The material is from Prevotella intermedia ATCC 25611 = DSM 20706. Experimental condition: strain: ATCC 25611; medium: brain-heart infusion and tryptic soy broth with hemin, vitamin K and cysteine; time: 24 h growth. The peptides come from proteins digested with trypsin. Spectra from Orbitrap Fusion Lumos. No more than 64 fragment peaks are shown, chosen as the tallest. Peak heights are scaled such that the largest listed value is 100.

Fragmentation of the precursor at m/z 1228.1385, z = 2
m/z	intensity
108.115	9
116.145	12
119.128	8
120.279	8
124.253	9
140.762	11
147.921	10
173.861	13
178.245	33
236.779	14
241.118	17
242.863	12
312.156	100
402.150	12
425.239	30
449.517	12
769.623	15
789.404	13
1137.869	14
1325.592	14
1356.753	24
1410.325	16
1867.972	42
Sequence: [+26.0157]-VDALYPADIDNEELNALLTAIR
Probability: 40%
Other possibilities: other (60%)
Fragment assignments: 312.156 -> b3, 1867.972 -> y17, 425.239 -> b4, 1356.753 -> y12, 241.118 -> b2, 1325.592 -> b12-NH3